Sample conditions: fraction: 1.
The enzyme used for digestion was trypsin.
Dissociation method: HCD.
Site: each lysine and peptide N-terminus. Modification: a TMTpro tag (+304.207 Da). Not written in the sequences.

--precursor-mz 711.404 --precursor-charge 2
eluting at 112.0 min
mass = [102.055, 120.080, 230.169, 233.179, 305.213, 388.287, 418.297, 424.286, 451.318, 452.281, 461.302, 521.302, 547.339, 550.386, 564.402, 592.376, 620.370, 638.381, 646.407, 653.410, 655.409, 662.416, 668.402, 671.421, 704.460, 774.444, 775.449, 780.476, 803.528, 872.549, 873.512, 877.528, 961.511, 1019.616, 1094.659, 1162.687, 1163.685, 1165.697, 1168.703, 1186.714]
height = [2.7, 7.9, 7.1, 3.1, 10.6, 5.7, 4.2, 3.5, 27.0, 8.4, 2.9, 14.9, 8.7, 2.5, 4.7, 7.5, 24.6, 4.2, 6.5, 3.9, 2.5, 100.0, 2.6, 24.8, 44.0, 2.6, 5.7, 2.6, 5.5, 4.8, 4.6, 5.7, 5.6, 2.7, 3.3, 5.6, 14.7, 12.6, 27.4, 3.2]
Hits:
- FS[Phospho]VPGVK - near certain
PTMs: phosphorylation on S2
Chemical formula: C51[13C]14H107N10[15N]4O18P
Neutral mass: 1420.793 Da
Ions assigned: 120.080 F immonium | 305.213 intact tag | 424.286 a1 | 451.318 y1 | 452.281 b1 | 521.302 b2-98 | 550.386 y2 | 620.370 b3-98 | 662.416 parent-98(2+) | 704.460 y4 | 774.444 b5-98 | 803.528 y5 | 872.549 y6-98 | 873.512 b6-98